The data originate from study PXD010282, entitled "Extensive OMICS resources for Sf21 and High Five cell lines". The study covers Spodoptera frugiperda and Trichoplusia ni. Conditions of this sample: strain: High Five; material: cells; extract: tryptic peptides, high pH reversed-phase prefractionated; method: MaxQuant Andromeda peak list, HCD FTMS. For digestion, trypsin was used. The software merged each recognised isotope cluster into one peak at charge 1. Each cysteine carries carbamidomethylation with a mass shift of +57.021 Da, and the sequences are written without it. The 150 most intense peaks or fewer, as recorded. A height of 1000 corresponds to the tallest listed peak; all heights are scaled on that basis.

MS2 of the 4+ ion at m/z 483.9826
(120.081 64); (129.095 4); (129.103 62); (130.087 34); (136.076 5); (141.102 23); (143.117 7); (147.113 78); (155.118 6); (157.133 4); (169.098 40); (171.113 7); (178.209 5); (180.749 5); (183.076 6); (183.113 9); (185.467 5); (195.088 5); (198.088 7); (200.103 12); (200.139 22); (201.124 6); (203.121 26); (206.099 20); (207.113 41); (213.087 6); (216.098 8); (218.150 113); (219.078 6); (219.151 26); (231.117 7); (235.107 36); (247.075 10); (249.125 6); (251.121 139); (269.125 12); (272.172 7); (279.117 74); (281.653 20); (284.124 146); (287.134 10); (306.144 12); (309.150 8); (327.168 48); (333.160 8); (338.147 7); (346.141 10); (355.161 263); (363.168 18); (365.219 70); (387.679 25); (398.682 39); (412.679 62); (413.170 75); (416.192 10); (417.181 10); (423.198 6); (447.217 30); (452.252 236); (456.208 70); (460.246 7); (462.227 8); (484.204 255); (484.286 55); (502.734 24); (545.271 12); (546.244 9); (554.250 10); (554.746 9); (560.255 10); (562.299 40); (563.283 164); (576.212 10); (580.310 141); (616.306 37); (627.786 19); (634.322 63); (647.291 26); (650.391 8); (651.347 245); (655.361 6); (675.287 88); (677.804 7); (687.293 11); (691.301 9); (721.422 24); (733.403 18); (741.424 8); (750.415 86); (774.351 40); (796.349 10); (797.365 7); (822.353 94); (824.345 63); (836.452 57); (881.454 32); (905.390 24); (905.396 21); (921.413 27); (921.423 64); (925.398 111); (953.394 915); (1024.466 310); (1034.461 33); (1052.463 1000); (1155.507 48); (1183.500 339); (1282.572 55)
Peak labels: y1 at 147.113, y2 at 218.150, y3 at 365.219, y3^2 at 183.113, y4 at 452.252, y5 at 580.310, y6 at 651.347, y7 at 750.415, y8 at 881.454, b2 at 279.117, b6 at 687.293, b7 at 824.345, b7^2 at 412.679, b8 at 953.394, b9 at 1052.463, b10 at 1183.500, b11 at 1282.572, y1-H2O at 129.103, y1-NH3 at 130.087, y2-H2O at 200.139, y2-NH3 at 201.124, y5-H2O at 562.299, y5-NH3 at 563.283, y5-H2O^2 at 281.653, y6-NH3 at 634.322, b9-H2O at 1034.461, a2 at 251.121, a8 at 925.398, a9 at 1024.466, a10 at 1155.507, internal VA-CO at 143.117, internal VA at 171.113, internal HG at 195.088, internal QS-H2O at 198.088, internal AQ at 200.103, internal VM-CO at 203.121, internal SF-CO at 207.113, internal QS at 216.098, internal VM at 231.117, internal SF at 235.107, internal AQS-H2O at 269.125, internal AQS at 287.134, internal SFA at 306.144, internal QSF at 363.168, internal GHEV at 423.198, imm F at 120.081, y2 13C at 219.151
Proposed peptides:
- MFVDHGHEVMVAQSFAK	near certain, 99%
Mods: none
Chemical formula: C86H129N23O24S2
Calculated mass: 1931.9022 Da
Precursor error: -0.5 ppm
Intensity explained: 72%
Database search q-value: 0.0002
Protein's organism: Trichoplusia ni
Neutral mass: 1931.901 Da
Residues whose order the peaks leave open: M1-F2, V3-G6